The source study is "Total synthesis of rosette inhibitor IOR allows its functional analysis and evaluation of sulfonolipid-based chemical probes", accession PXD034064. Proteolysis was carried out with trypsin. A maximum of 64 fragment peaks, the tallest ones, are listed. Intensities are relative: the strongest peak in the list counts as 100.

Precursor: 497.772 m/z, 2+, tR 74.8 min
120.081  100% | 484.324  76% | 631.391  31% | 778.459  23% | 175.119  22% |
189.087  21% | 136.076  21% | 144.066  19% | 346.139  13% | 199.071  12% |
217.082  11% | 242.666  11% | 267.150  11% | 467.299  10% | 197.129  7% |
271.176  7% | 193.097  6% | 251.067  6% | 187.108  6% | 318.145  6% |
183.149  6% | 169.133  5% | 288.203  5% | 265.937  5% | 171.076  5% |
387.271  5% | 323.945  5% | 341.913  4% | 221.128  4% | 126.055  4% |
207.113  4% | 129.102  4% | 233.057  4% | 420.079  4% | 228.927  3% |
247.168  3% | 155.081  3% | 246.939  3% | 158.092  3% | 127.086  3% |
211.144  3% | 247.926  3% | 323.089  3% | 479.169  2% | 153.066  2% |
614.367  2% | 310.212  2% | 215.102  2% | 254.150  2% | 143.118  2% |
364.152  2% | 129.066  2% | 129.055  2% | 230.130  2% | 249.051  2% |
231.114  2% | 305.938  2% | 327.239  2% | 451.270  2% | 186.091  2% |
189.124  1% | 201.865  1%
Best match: DTFFPVLR
ID confidence: very strong, 99%
Runners-up: nothing close
Chemical formula: C48H71N11O12
Calculated monoisotopic mass: 993.5284 Da
Matched intensity: 68%
Bonds covered: 6 of 7
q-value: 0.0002
Protein: Uncharacterized protein (PTSG_00831, F2TXL5)
Neutral mass: 993.529 Da
Stretches of unproven order: D1-T2
Peak assignments:
175.12	y1
288.20	y2
387.27	y3
484.32	y4
242.67	y4²⁺
631.39	y5
778.46	y6
217.08	b2
364.15	b3
158.09	y1-NH3
271.18	y2-NH3
467.30	y4-NH3
614.37	y5-NH3
199.07	b2-H2O
346.14	b3-H2O
189.09	a2
169.13	int. PV-CO
197.13	int. PV
310.21	int. PVL
120.08	immonium F